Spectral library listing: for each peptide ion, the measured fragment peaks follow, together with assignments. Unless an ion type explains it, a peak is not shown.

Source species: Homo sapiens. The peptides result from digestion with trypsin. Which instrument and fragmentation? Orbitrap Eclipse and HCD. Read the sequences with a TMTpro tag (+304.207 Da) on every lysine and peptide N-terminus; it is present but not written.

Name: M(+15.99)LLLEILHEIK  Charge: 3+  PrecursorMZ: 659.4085
- 110.071  100.0 imm(H)
- 239.114  15.9 HE-CO internal
- 243.134  20.1 LE internal
- 249.098  11.3 HE-H2O internal
- 251.150  12.2 LH internal
- 267.109  29.2 HE internal
- 305.214  21.7 cleaved tag
- 356.217  5.5 LLE internal
- 362.182  10.2 LHE-H2O internal
- 380.192  16.5 LHE internal
- 415.756  22.9 y4^2
- 451.320  94.4 y1
- 452.250  19.2 b1
- 493.276  6.1 EILH internal
- 501.335  23.6 b2-CH4SO
- 564.404  96.8 y2
- 565.334  47.3 b2
- 614.420  55.3 b3-CH4SO
- 650.420  6.1 a3
- 675.436  13.8 y3-H2O
- 678.418  58.4 b3
- 693.446  83.7 y3
- 727.504  40.2 b4-CH4SO
- 791.501  27.6 b4
- 812.498  5.1 y4-H2O
- 830.505  52.4 y4
- 856.546  94.7 b5-CH4SO
- 892.549  8.9 a5
- 920.544  88.4 b5
- 943.589  18.8 y5
- 969.630  37.6 b6-CH4SO
- 1033.627  25.3 b6
- 1056.679  5.1 y6
- 1082.712  20.0 b7-CH4SO
- 1146.709  13.4 b7
Match confidence: 99%

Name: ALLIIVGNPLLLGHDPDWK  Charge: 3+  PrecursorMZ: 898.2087
- 110.071  23.6 imm(H)
- 305.214  12.2 cleaved tag
- 310.115  13.3 GHD internal
- 324.228  8.1 PLL internal
- 348.256  10.4 a1
- 376.251  35.5 b1
- 451.320  30.9 y1
- 489.336  44.7 b2
- 602.419  76.5 b3
- 637.399  34.6 y2
- 715.503  100.0 b4
- 828.587  48.0 b5
- 849.478  58.2 y4
- 927.655  14.1 b6
- 984.679  10.2 b7
- 1098.719  17.8 b8
Match confidence: 99%

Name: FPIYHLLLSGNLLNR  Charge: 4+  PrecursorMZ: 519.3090
- 110.071  100.0 imm(H)
- 136.075  16.0 imm(Y)
- 175.118  16.7 y1
- 272.135  29.6 y2-NH3
- 289.161  34.5 y2
- 305.213  18.6 cleaved tag
- 402.246  60.6 y3
- 424.288  18.9 a1
- 452.283  36.6 b1
- 481.774  64.2 b5^2
- 515.330  18.4 y4
- 538.317  28.0 b6^2
- 538.818  30.1 b6^2 iso1
- 662.419  33.3 b3
- 825.483  71.5 b4
- 962.534  10.9 b5
Match confidence: 99%